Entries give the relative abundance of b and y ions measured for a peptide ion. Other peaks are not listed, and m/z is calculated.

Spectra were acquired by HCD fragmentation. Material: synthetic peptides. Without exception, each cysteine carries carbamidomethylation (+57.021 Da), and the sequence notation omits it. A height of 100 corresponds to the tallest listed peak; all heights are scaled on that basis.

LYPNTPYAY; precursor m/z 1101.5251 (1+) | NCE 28
182.08 1 = y1; 253.12 3 = y2; 277.15 5 = b2
374.21 2 = b3; 416.18 6 = y3; 488.25 1 = b4
513.23 100 = y4; 589.30 11 = b5; 614.28 25 = y5
686.35 2 = b6; 728.33 2 = y6; 825.38 88 = y7
849.41 2 = b7; 920.45 6 = b8; 988.44 7 = y8

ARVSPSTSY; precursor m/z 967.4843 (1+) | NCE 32
228.15 26 = b2; 269.11 7 = y2; 327.21 12 = b3
414.25 30 = b4; 457.19 9 = y4; 554.25 100 = y5
641.28 28 = y6; 699.38 9 = b7; 786.41 26 = b8

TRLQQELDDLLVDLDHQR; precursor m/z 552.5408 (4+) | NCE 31
175.12 9 = y1; 186.12 1 = b3++; 250.15 12 = b4++
258.16 24 = b2; 278.14 2 = y4++; 303.18 14 = y2
314.18 17 = b5++; 334.68 8 = y5++; 371.24 20 = b3
378.70 23 = b6++; 392.19 17 = y6++; 435.25 4 = b7++
440.24 39 = y3; 441.73 45 = y7++; 484.59 2 = y12+++
492.76 2 = b8++; 498.27 53 = y8++; 499.30 72 = b4
550.27 3 = b9++; 554.81 23 = y9++; 555.26 20 = y4
606.81 1 = b10++; 612.32 31 = y10++; 627.36 46 = b5
668.35 37 = y5; 669.84 67 = y11++; 726.38 32 = y12++
756.40 84 = b6; 783.37 100 = y6; 790.90 8 = y13++
869.48 6 = b7; 882.44 79 = y7; 884.46 9 = b15++
984.51 2 = b8; 995.53 29 = y8; 1099.54 10 = b9
1108.61 3 = y9; 1212.62 2 = b10; 1338.66 2 = y11

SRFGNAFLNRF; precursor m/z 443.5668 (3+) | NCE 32
166.09 7 = y1; 244.14 3 = b2; 275.16 1 = y4++
281.64 1 = b5++; 317.16 3 = b6++; 322.19 4 = y2
348.70 1 = y5++; 391.21 1 = b3; 436.23 45 = y3
448.23 5 = b4; 549.31 100 = y4; 562.27 35 = b5
633.31 44 = b6; 696.38 23 = y5; 767.42 2 = y6
780.38 8 = b7

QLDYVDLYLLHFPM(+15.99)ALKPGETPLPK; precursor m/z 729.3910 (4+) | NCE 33
147.11 9 = y1; 242.15 81 = b2; 244.17 100 = y2
357.18 36 = b3; 357.25 2 = y3; 419.74 22 = y8++
454.30 17 = y4; 483.78 7 = y9++; 520.24 4 = b4
555.35 10 = y5; 560.30 10 = y15+++; 598.00 3 = y16+++
619.31 2 = b5; 635.69 3 = y17+++; 690.05 8 = y18+++
697.89 27 = y13++; 727.74 9 = y19+++; 734.34 3 = b6
741.41 6 = y7; 766.09 15 = y20+++; 771.42 22 = y14++
799.11 15 = y21+++; 838.47 98 = y8; 839.95 35 = y15++
847.42 3 = b7; 853.46 10 = y22+++; 891.80 25 = y23+++
896.49 20 = y16++; 918.46 4 = b15++; 923.48 2 = b24+++
929.50 12 = y24+++; 953.04 13 = y17++; 966.56 13 = y9
1034.57 21 = y18++; 1091.11 6 = y19++; 1148.62 18 = y20++
1198.16 7 = y21++; 1279.65 6 = b22++; 1394.77 17 = y13
1541.84 3 = y14

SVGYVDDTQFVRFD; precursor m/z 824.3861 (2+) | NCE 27
187.11 47 = b2; 244.13 50 = b3; 281.11 12 = y2
407.19 43 = b4; 437.21 82 = y3; 506.26 14 = b5
536.28 26 = y4; 621.29 11 = b6; 621.29 11 = y10++
683.35 34 = y5; 684.33 13 = b12++; 702.83 5 = y11++
731.34 8 = y12++; 736.31 3 = b7; 757.87 2 = b13++
780.87 2 = y13++; 811.41 20 = y6; 837.36 2 = b8
912.46 28 = y7; 965.42 2 = b9; 1027.48 27 = y8
1112.49 3 = b10; 1142.51 100 = y9; 1211.56 3 = b11
1241.58 74 = y10; 1367.66 4 = b12; 1404.64 8 = y11
1461.66 41 = y12